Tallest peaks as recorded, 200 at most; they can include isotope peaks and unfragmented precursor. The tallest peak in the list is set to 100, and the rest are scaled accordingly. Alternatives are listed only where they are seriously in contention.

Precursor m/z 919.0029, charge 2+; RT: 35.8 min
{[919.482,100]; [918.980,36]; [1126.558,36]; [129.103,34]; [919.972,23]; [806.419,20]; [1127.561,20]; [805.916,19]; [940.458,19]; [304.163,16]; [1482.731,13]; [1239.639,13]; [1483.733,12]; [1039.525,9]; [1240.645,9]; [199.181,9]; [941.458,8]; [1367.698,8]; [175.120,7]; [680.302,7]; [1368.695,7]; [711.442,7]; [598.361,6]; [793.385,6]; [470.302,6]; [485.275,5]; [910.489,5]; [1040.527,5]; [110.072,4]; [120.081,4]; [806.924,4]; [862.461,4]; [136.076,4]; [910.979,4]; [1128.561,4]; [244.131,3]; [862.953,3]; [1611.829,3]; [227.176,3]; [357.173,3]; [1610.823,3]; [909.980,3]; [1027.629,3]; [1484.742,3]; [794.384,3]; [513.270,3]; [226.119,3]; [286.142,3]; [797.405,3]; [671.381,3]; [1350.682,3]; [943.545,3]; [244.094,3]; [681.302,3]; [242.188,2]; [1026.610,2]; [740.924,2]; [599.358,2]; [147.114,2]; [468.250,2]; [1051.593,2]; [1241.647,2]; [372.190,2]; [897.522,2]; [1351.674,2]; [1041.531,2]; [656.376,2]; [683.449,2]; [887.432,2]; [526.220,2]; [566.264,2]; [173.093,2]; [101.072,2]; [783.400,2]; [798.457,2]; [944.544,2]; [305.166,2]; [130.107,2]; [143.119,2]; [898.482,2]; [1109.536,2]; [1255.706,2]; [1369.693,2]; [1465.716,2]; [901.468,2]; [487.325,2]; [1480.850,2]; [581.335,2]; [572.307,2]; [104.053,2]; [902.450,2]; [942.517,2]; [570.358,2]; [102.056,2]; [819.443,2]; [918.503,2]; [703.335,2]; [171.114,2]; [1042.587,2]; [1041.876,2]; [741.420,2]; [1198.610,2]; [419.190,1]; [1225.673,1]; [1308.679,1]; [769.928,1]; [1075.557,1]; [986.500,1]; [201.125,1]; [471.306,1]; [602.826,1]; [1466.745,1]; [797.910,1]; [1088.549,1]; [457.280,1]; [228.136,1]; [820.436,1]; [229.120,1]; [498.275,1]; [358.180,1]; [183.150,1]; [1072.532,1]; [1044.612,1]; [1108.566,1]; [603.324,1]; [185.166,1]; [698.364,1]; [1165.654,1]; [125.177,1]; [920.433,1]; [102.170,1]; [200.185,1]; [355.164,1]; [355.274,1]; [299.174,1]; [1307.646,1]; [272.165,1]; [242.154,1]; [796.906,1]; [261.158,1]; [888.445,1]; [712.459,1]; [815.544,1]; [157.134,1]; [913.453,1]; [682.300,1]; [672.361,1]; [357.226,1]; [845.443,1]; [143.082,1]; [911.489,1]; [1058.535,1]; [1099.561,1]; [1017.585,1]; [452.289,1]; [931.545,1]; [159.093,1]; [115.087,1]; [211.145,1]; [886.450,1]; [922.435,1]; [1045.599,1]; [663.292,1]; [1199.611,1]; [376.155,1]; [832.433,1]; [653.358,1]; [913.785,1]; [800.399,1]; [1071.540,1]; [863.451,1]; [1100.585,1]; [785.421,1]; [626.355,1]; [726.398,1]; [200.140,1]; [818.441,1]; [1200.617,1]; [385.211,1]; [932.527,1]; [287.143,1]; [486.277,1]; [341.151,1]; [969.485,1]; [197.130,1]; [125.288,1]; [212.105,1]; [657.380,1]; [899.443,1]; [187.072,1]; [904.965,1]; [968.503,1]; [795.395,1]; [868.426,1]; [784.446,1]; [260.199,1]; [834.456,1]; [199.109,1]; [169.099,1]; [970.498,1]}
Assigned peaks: y1 +R 175.120 | y2 +E 304.163 | y3 +D 419.190 | y4 +F 566.264 | y5 +N 680.302 | y6 +I 793.385 | y7 +F 940.458 | y8 +V 1039.525 | y9 +S 1126.558 | y10 +I 1239.639 | y11 +Q 1367.698 | y12 +D 1482.731 | y13 +K 1610.823 | y13 2+ 805.916 | y14 2+ +I 862.461 | b2 +II 227.176 | b3 +K 355.274 | b4 +D 470.302 | b5 +Q 598.361 | b6 +I 711.442 | b9 +SVF 1044.612 | y9-NH3 1109.536 | y11-NH3 1350.682 | y12-NH3 1465.716 | y13-H2O 2+ 796.906 | y13-NH3 2+ 797.405 | b4-H2O 452.289 | b5-NH3 581.335 | b9-H2O 1026.610 | a2 199.181 | a6 683.449 | precursor-NH3 2+ 910.489 | IN-CO internal 200.140 | IS internal 201.125 | IN internal 228.136 | IK internal 242.188 | DQ internal 244.094 | KD internal 244.131 | KDQ internal 372.190 | IKDQ internal 485.275 | immonium Q 101.072 | immonium E 102.056 | immonium F 120.081 | a2 M+1 200.185 | y2 M+1 305.166 | b4 M+1 471.306 | IKDQ internal M+1 486.277 | y5 M+1 681.302 | y5 M+2 682.300 | y6 M+1 794.384 | y13-NH3 2+ M+1 797.910 | y13 2+ M+1 806.419 | y13 2+ M+2 806.924 | y7 M+1 941.458 | y8 M+1 1040.527 | y8 M+2 1041.531 | y9 M+1 1127.561 | y9 M+2 1128.561 | y10 M+1 1240.645 | y10 M+2 1241.647 | y11 M+1 1368.695 | y11 M+2 1369.693 | y12 M+1 1483.733 | y12 M+2 1484.742 | y13 M+1 1611.829
Likeliest peptide: IIKDQISVFINFDER
Conf.: 99%
Precursor mass error: +7.1 ppm | Explained intensity: 49% | From protein: DNA-directed RNA polymerase subunit alpha (rpoA, Q72CF4) | Location: 231-245 | Taxon: Nitratidesulfovibrio vulgaris | Observed mass: 1835.991 Da | Order taken from the database: none

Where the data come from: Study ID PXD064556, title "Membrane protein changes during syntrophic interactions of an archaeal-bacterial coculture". Species in the dataset: Nitratidesulfovibrio vulgaris str. Hildenborough and Methanococcus maripaludis S2. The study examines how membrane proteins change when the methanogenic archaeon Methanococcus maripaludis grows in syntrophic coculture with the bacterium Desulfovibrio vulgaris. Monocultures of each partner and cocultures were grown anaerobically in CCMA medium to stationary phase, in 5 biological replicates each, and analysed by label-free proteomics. Sample conditions: material: whole cells; medium: CCMA medium, anaerobic, 37 °C; time: stationary phase. Digestion: trypsin. MS/MS on Orbitrap Exploris 480, fragmentation by HCD.